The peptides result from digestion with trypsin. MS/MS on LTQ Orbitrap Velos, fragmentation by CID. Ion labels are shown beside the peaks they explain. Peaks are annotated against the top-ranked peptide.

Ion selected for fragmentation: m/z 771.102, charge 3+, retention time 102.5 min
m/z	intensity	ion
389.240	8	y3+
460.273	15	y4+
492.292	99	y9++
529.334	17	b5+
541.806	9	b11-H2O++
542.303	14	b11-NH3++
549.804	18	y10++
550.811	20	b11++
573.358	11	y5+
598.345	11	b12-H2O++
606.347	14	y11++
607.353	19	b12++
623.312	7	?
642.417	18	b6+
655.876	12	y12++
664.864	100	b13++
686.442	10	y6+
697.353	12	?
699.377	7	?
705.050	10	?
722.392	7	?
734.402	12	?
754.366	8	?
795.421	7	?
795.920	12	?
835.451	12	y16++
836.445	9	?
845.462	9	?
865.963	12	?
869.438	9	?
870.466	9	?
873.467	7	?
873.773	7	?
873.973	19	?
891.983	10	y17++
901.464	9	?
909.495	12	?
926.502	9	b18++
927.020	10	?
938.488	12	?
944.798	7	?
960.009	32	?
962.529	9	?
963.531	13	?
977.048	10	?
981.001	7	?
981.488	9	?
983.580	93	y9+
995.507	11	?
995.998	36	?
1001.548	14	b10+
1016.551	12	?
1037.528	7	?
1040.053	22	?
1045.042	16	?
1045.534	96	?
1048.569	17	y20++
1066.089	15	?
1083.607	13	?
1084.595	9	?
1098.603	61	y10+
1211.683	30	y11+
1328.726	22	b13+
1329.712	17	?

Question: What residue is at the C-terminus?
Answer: The residue is lysine (K).

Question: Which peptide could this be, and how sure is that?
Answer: SKTIVLGNGMVIDPEALIAEIK
Confidence: 99%
Other contenders: nothing close

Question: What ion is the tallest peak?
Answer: m/z 664.864 corresponds to b13++, i.e. the first 13 residues (SKTIVLGNGMVID), charge 2+.